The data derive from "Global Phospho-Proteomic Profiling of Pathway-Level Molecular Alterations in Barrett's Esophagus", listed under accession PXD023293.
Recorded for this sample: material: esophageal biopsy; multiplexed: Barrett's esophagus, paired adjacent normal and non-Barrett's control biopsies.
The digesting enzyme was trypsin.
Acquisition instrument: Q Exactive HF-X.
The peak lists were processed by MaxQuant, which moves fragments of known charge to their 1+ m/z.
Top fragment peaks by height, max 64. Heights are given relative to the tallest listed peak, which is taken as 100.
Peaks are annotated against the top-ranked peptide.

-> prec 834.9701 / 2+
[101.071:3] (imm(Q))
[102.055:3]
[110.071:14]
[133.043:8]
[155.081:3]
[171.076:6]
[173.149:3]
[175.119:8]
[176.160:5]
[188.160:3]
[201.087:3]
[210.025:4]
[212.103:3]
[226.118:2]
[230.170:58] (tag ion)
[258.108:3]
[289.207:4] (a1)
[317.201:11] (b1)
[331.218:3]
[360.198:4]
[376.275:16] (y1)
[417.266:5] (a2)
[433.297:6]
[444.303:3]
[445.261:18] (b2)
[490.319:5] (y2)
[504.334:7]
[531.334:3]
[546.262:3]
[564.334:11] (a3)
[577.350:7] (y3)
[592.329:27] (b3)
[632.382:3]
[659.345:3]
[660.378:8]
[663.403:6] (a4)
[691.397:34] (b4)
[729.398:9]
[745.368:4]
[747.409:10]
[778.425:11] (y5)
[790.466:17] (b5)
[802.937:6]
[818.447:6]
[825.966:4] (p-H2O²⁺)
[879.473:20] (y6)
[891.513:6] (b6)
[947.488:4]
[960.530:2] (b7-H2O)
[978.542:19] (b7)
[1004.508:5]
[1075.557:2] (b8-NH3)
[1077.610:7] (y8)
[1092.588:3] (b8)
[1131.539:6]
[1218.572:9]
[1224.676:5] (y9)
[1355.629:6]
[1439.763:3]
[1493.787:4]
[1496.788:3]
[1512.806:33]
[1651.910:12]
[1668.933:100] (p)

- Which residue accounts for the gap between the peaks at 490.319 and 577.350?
  Gap 87.031: serine (S), residue mass 87.032.

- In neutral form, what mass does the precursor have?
  1667.926 Da [(m/z − 1.00728) × 2].

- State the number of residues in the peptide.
  Peptide length = 11 residues.

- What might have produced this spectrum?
  (tmt)-SQFVVTSNSNK(tmt) (99%)